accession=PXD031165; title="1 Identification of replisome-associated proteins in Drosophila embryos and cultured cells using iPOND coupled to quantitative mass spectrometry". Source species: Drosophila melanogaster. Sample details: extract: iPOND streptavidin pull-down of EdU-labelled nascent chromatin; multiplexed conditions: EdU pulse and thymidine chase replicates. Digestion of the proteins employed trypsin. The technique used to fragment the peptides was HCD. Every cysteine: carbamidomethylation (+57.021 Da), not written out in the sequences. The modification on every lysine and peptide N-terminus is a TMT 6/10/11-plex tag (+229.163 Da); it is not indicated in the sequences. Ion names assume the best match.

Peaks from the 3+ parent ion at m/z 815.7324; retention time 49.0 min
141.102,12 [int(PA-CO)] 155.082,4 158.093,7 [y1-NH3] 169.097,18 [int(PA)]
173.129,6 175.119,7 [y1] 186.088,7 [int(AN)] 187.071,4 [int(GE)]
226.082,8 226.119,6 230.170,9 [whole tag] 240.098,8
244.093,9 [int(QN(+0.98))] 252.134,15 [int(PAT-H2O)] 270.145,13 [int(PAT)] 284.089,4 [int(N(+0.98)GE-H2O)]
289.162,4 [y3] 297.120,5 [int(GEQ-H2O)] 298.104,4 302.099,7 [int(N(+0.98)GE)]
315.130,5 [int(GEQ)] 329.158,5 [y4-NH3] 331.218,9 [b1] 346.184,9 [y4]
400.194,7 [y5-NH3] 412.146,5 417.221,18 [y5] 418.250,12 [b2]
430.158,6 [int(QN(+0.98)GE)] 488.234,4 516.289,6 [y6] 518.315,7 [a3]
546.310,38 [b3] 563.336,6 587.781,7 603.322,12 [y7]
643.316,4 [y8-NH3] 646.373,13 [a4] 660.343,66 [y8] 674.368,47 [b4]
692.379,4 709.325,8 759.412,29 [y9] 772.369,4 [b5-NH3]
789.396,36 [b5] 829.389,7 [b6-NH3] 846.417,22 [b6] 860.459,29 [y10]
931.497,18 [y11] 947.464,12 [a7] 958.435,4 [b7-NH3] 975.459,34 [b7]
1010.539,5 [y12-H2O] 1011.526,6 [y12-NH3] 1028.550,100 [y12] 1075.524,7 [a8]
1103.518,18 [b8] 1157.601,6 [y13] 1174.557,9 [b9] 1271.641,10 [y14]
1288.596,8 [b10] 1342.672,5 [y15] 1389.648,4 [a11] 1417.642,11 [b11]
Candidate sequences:
1. TSQQN(+0.98)GEQANEPATVGSVAGGGR, 99%
PTMs: deamidation on N5; Chemical formula: C95[13C]4H162N31[15N]O40; Theoretical neutral mass: 2444.1731 Da; Precursor mass error: +0.9 ppm; Explained intensity: 92%; Backbone bonds with an ion: 21 of 22; From protein: histidine--tRNA ligase (HisRS, Q8IQX8); Protein positions: 398-420; Species: Drosophila melanogaster; Observed mass: 2444.175 Da